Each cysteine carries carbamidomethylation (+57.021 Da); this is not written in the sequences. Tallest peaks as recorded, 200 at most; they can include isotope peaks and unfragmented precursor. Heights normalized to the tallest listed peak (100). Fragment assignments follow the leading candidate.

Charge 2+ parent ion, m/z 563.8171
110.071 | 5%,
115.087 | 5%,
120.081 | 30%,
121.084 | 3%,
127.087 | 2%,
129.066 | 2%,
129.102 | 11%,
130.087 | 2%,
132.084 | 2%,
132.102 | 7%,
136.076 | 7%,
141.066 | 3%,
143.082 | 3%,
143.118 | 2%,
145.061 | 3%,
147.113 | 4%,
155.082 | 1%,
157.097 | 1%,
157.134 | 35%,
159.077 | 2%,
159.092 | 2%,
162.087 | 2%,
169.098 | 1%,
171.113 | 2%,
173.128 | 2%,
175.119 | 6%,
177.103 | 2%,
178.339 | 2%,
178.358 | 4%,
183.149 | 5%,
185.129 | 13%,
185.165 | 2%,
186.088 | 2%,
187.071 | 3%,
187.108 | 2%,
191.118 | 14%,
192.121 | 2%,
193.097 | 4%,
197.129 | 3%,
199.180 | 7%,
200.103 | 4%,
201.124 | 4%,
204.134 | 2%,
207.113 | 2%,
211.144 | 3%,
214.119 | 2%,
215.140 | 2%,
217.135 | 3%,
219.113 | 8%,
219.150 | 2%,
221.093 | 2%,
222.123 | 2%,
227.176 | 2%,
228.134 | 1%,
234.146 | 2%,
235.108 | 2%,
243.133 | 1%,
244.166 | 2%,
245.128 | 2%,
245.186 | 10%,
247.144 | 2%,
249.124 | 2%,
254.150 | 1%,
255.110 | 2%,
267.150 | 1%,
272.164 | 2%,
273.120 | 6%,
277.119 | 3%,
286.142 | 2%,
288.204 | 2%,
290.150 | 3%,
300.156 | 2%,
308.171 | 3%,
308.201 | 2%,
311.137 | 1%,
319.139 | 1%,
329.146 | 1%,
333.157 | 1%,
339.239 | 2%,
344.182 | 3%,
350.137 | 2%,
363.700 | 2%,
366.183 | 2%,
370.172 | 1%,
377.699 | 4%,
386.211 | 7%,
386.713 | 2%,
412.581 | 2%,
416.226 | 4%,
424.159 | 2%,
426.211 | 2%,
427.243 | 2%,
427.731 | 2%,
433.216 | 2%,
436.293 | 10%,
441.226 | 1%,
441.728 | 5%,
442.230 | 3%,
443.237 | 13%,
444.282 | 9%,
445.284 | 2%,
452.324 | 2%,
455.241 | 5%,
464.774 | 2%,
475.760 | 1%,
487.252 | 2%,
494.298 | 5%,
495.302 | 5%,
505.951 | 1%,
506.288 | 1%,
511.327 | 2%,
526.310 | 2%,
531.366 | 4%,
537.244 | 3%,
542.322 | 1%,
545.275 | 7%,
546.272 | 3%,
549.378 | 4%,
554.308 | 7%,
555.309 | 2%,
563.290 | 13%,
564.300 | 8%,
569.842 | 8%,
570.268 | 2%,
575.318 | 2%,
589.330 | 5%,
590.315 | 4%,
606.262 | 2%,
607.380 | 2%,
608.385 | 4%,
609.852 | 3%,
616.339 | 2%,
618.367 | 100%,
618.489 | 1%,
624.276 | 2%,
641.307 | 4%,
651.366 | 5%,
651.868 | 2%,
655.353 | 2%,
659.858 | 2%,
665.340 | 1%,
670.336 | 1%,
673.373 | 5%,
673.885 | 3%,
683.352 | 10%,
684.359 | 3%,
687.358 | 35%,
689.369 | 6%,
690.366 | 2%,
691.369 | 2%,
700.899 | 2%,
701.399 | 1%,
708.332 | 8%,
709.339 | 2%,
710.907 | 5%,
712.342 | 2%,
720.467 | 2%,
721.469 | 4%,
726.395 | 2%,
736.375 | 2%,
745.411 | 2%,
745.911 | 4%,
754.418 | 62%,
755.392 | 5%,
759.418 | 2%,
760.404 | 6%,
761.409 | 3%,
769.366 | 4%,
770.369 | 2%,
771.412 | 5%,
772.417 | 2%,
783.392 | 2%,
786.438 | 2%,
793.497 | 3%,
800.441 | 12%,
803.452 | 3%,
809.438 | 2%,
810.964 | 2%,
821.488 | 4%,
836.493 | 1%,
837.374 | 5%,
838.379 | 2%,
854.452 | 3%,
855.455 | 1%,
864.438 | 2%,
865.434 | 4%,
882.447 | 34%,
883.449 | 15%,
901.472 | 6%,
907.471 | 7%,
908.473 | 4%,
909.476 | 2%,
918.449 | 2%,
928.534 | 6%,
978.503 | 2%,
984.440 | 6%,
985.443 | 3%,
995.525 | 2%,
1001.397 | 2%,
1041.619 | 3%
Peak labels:
  132.102 y1
  245.186 y2
  444.282 y4
  171.113 b2
  308.171 b3
  455.241 b4
  554.308 b5
  683.352 b6
  377.699 b7(2+)
  882.447 b8
  441.728 b8(2+)
  995.525 b9
  227.176 y2-18
  665.340 b6-18
  736.375 b7-18
  864.438 b8-18
  433.216 b8-17(2+)
  978.503 b9-17
  143.118 a2
  427.243 a4
  526.310 a5
  655.353 a6
  854.452 a8
  110.071 immonium H
  120.081 immonium F
  121.084 immonium F 13C
  442.230 b8(2+) 13C
  445.284 y4 13C
  555.309 b5 13C
  684.359 b6 13C
  855.455 a8 13C
  883.449 b8 13C
Interpretation: IGHFVEAQIL
Probability: 0.99
Calculated mass: 1125.6182 Da | Mass error: +1.2 ppm | Cleavages seen: 8 of 9 | Neutral mass: 1125.620 Da

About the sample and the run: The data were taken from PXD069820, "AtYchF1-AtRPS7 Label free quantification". This sample is of Arabidopsis thaliana origin. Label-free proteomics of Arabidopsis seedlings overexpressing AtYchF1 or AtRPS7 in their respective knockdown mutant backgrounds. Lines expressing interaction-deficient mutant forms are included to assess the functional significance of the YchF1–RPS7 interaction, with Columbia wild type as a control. The sample: material: whole seedlings; time: 11 days old. Protease: trypsin. Mass spectrometer Orbitrap Fusion Lumos, fragmentation HCD.